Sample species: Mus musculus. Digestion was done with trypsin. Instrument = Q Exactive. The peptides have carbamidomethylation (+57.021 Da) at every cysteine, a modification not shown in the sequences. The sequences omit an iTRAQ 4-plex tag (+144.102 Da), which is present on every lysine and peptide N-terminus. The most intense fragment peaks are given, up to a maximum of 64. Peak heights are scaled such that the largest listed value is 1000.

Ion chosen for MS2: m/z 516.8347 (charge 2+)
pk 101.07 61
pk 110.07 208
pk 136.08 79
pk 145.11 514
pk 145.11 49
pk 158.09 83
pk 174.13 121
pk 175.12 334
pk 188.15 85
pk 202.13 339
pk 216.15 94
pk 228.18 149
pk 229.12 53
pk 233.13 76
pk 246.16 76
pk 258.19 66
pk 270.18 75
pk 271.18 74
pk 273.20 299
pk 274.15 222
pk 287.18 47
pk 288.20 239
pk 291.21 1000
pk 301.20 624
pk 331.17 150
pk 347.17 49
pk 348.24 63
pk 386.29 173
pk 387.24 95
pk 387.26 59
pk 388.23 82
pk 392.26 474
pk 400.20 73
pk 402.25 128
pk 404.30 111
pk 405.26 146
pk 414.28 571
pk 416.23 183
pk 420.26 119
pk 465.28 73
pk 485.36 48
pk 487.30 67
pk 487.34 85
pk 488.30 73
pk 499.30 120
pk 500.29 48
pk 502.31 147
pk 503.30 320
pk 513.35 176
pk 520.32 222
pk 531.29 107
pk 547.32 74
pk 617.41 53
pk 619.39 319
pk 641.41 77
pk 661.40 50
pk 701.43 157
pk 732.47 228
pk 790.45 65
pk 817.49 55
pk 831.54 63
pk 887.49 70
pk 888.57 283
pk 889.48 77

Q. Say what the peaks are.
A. 291.21 (y1 +K), 392.26 (y2 +T), 520.32 (y3 +Q), 619.39 (y4 +V), 732.47 (y5 +L), 831.54 (y6 +V), 202.13 (b1 +G), 301.20 (b2 +V), 414.28 (b3 +L), 513.35 (b4 +V), 641.41 (b5 +Q), 502.31 (y3-18), 503.30 (y3-17), 174.13 (a1), 273.20 (a2), 386.29 (a3), 485.36 (a4), 101.07 (immonium Q), 145.11 (intact tag)

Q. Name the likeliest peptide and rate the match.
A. GVLVQTK (firm)